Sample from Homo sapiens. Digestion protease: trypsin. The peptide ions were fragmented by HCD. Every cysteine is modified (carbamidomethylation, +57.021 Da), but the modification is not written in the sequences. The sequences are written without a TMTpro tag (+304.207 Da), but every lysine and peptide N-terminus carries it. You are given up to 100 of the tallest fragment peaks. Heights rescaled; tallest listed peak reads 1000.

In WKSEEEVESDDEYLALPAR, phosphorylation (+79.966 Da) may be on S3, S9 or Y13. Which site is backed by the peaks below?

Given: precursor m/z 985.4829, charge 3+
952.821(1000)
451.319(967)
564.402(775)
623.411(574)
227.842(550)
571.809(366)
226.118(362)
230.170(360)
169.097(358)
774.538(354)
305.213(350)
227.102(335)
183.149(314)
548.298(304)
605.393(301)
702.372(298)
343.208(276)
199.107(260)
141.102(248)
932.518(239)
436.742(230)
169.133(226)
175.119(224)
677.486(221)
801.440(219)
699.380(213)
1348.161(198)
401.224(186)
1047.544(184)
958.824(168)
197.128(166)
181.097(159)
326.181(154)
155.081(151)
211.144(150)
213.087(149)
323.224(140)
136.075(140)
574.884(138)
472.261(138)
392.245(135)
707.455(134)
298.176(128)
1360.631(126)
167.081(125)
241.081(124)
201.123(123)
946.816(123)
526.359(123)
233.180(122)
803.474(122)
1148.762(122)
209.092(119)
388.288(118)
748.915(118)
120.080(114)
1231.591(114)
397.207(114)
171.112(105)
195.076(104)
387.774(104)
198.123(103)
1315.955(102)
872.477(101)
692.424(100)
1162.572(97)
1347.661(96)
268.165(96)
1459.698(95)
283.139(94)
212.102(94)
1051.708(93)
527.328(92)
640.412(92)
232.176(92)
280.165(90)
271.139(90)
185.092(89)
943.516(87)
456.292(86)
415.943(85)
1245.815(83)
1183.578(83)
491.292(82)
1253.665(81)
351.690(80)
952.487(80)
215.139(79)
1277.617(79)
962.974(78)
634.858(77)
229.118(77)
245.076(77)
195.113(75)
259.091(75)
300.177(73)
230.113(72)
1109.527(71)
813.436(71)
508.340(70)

The site of modification is S9; the peptide is WKSEEEVES[+79.9663]DDEYLALPAR. S9, not Y13, is consistent with y7 at 803.474, y8 at 932.518 and y9 at 1047.544. S9 fits b5(2+) at 634.858, b6(2+) at 699.380 and b7(2+) at 748.915; the alternative, S3, fails to.

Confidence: confident
Labelled peaks: imm Y (136.075), y1 (175.119), tag ion (305.213), y3-NH3 (326.181), y3 (343.208), y4 (456.292), b1 (491.292), y5 (527.328), b5(2+) (634.858), y6 (640.412), b6(2+) (699.380), b7(2+) (748.915), y7 (803.474), b8(2+) (813.436), y8 (932.518), p-H3PO4(3+) (952.821), b11-H3PO4(2+) (962.974), y9 (1047.544), y10 (1162.572), y18-H3PO4(2+) (1183.578), y11-H3PO4 (1231.591), y12-H3PO4 (1360.631), y13-H3PO4 (1459.698)